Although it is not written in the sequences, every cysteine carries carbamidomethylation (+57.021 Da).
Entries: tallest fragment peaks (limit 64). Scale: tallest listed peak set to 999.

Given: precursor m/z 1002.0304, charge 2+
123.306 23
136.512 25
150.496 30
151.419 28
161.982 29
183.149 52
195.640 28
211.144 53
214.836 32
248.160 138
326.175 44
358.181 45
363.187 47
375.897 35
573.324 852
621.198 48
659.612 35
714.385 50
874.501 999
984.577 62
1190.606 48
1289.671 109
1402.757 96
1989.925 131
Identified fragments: 248.160 -> y2 +TK, 363.187 -> y3 +D, 573.324 -> y5 +PL, 1190.606 -> y10, 1289.671 -> y11 +V, 1402.757 -> y12 +L, 714.385 -> b7, 183.149 -> int. PL-CO, 211.144 -> int. PL, 358.181 -> int. PLM[Oxidation]
Peptide candidates:
- VSGPLM[Oxidation]LVAW[Dioxidation]QTVPLDTK [35%]
Measured neutral mass: 2002.046 Da

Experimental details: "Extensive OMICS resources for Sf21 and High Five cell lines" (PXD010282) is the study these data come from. Species listed for the study: Spodoptera frugiperda and Trichoplusia ni. Sample details: strain: High Five; material: cells; extract: tryptic peptides, high pH reversed-phase prefractionated; method: MaxQuant Andromeda peak list, HCD FTMS. The proteins were cleaved with trypsin. The peak lists were processed by MaxQuant, which moves fragments of known charge to their 1+ m/z.